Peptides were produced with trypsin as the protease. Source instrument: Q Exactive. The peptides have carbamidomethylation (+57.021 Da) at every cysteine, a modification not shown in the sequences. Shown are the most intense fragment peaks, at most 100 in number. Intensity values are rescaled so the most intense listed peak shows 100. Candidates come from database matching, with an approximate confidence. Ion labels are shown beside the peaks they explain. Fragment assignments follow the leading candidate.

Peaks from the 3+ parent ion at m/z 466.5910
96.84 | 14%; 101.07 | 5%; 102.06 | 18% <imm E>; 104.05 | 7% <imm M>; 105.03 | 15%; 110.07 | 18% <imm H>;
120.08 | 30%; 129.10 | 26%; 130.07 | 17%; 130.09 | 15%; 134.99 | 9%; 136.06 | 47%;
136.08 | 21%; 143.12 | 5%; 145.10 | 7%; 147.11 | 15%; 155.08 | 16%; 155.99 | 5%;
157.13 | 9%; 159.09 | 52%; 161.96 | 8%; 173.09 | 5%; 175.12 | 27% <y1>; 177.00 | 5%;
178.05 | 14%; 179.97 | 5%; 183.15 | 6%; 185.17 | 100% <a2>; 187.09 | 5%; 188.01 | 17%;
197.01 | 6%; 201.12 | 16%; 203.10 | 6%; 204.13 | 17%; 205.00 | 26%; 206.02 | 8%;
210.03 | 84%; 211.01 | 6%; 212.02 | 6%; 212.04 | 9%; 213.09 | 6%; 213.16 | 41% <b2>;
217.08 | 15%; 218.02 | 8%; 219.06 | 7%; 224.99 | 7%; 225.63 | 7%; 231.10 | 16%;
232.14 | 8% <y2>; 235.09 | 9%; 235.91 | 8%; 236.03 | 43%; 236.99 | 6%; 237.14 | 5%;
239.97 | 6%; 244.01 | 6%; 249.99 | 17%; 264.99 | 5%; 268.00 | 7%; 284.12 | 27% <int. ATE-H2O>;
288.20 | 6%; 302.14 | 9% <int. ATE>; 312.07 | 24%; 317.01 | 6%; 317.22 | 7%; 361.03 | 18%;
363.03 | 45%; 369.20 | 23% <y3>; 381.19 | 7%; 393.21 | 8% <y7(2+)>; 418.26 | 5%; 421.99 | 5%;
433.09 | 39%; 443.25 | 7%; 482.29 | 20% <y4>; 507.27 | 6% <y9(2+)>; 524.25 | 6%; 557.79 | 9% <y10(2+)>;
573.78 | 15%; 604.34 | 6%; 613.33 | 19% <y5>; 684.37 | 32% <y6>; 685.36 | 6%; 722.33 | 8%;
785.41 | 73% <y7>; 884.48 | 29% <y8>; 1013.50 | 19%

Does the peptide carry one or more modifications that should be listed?
No modification to report.

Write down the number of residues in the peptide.
The peptide is 13 residues long.

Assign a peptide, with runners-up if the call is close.
VLATEVTAMLHGR [confident]

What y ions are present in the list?
y1, y2, y3, y4, y5, y6, y7, y8, y9 and y10.